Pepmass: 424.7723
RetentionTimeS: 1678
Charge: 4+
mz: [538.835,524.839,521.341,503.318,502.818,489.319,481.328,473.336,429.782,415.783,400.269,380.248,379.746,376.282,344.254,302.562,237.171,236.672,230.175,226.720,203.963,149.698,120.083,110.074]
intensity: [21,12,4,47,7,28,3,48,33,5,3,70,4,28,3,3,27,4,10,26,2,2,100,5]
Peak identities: F immonium = 120.08, intact tag = 230.18, y2^2+ = 237.17, y1 = 376.28, b3^2+ = 380.25, b4^2+ = 429.78, y2 = 473.34, b5^2+ = 503.32, b6^2+ = 538.84
Peptide call: [TMT6plex]-K[TMT6plex]GDVFAFPK[TMT6plex] 0.99
Modifications: a TMT 6/10/11-plex tag on the N-terminus, a TMT 6/10/11-plex tag on K1 and a TMT 6/10/11-plex tag on K9
Bond coverage: 6 of 8
Residues whose order the peaks leave open: K1-D3

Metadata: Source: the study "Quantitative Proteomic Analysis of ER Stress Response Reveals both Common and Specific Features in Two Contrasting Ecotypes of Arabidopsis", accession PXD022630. Derived from Arabidopsis thaliana. Conditions of this sample: material: whole seedlings. Proteolysis was carried out with trypsin. Fragmentation by HCD; spectra measured on Q Exactive.